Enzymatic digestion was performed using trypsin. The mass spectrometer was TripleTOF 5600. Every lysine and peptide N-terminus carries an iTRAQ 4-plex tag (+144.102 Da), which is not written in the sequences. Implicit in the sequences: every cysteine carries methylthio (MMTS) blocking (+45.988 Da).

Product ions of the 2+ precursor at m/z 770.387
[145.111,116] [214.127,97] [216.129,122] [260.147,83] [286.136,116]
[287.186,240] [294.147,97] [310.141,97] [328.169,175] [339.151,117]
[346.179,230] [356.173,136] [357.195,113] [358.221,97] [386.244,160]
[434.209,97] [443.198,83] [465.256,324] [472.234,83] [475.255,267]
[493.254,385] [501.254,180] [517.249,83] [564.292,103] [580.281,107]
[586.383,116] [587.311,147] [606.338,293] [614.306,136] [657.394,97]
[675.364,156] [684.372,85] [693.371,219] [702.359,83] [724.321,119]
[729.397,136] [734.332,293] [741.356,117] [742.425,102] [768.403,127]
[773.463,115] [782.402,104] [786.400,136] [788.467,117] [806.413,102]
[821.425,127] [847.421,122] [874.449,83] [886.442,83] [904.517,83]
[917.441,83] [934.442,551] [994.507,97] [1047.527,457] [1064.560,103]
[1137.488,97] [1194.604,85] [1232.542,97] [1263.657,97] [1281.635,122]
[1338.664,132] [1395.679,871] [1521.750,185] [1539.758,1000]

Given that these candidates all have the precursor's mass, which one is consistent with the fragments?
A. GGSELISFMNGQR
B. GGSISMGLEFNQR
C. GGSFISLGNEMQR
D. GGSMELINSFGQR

It is C, GGSFISLGNEMQR. b and y ions matched: 4 for A, 6 for B, 11 for C and 5 for D.

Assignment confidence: 99%
Ions assigned: 145.111 = intact tag; 328.169 = b_3-H2O; 346.179 = b_3; 465.256 = a_4; 493.254 = b_4; 606.338 = b_5; 675.364 = b_6-H2O; 693.371 = b_6; 734.332 = y_6; 847.421 = y_7; 934.442 = y_8; 1047.527 = y_9; 1194.604 = y_10; 1281.635 = y_11; 1338.664 = y_12